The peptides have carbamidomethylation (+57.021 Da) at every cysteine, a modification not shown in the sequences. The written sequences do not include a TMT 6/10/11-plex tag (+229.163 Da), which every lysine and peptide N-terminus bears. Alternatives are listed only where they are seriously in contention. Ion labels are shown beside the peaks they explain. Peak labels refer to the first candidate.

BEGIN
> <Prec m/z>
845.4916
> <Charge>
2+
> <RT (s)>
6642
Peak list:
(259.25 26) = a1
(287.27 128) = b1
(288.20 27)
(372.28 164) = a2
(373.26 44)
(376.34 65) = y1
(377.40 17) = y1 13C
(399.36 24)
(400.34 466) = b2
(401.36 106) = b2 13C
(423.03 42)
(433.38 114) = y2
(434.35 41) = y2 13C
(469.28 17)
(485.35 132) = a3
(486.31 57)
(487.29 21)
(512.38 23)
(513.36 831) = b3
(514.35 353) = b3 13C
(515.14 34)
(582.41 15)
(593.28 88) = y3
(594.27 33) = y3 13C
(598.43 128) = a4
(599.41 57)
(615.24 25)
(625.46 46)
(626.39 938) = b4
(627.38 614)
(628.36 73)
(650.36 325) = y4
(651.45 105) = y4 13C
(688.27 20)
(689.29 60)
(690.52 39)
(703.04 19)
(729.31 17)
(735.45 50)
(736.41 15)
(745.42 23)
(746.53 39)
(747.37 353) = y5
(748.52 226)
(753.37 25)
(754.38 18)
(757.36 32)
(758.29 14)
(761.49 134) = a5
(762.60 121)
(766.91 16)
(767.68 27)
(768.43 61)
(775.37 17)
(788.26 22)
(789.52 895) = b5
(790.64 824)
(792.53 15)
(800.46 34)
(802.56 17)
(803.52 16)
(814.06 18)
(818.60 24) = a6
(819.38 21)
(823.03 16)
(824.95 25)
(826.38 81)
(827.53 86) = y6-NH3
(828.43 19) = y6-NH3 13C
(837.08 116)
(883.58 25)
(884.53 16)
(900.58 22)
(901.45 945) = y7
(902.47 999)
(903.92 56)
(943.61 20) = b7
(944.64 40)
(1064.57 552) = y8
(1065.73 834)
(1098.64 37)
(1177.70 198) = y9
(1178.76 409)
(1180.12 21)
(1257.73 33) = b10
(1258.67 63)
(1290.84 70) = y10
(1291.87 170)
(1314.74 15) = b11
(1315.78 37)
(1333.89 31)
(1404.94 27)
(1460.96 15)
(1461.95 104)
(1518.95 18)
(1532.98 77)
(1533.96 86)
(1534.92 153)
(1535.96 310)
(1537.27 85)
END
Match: GLLLYGPPGCGK
Chance of being right: 60%
Also possible: GILLYGPPGCGK, 35%
I/L variants: identical fragment masses.

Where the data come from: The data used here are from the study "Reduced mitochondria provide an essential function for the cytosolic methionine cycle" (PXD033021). The sample was prepared from Paratrimastix pyriformis. Sample conditions: material: cells; tmt channels: differential centrifugation subcellular fractions (LOPIT). Protease: trypsin. The peptide ions were fragmented by CID; the mass spectrometer was Orbitrap Fusion. Fragments were measured at unit resolution, so match them within 0.5 m/z.